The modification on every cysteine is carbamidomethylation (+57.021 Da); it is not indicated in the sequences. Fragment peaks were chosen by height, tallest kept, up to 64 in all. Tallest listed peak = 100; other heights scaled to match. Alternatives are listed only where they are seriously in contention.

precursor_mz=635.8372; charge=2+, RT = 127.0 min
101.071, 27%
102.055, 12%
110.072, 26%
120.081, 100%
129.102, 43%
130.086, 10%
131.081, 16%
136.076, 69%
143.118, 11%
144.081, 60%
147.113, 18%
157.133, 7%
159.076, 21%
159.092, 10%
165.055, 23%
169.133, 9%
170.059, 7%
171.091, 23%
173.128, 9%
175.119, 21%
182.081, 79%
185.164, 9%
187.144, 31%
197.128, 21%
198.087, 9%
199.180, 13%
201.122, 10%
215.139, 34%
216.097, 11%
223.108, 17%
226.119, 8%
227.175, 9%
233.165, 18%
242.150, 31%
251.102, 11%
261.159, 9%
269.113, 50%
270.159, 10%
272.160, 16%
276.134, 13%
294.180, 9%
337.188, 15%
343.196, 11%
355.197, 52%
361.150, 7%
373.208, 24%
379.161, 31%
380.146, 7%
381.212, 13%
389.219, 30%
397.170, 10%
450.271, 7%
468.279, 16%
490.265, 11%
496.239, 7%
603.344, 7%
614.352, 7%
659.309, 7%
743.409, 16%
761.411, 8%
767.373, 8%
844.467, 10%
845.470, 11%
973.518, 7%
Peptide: SALTIQFIQSY
Confidence: 99%
PTMs: none
Molecular formula: C59H91N13O18
Precursor error: -0.5 ppm
Termini: one end was not made by the enzyme
Labelled peaks:
101.071, 27% [immonium Q]
102.055, 12% [?]
110.072, 26% [?]
120.081, 100% [immonium F]
129.102, 43% [?]
130.086, 10% [?]
131.081, 16% [a2]
136.076, 69% [immonium Y]
143.118, 11% [?]
144.081, 60% [?]
147.113, 18% [?]
157.133, 7% [?]
159.076, 21% [b2]
159.092, 10% [?]
165.055, 23% [?]
169.133, 9% [?]
170.059, 7% [?]
171.091, 23% [?]
173.128, 9% [?]
175.119, 21% [?]
182.081, 79% [y1]
185.164, 9% [?]
187.144, 31% [internal LT-CO]
197.128, 21% [internal LT-H2O]
198.087, 9% [internal QS-H2O]
199.180, 13% [?]
201.122, 10% [?]
215.139, 34% [internal LT]
216.097, 11% [internal QS]
223.108, 17% [?]
226.119, 8% [?]
227.175, 9% [?]
233.165, 18% [internal FI-CO]
242.150, 31% [internal IQ]
251.102, 11% [y2-H2O]
261.159, 9% [internal FI]
269.113, 50% [y2]
270.159, 10% [?]
272.160, 16% [b3]
276.134, 13% [internal QF]
294.180, 9% [?]
337.188, 15% [?]
343.196, 11% [internal TIQ]
355.197, 52% [b4-H2O]
361.150, 7% [?]
373.208, 24% [b4]
379.161, 31% [y3-H2O]
380.146, 7% [y3-NH3]
381.212, 13% [?]
389.219, 30% [internal IQF]
397.170, 10% [y3]
450.271, 7% [?]
468.279, 16% [b5-H2O]
490.265, 11% [internal TIQF]
496.239, 7% [?]
603.344, 7% [?]
614.352, 7% [b6]
659.309, 7% [?]
743.409, 16% [b7-H2O]
761.411, 8% [b7]
767.373, 8% [y6-H2O]
844.467, 10% [?]
845.470, 11% [?]
973.518, 7% [?]

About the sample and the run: The sample analysed here came from Mus musculus. Recorded for this sample: genotype: wild type; material: spleen; extract: integral membrane fraction (carbonate-extracted); time: adult. The peptides come from proteins digested with trypsin.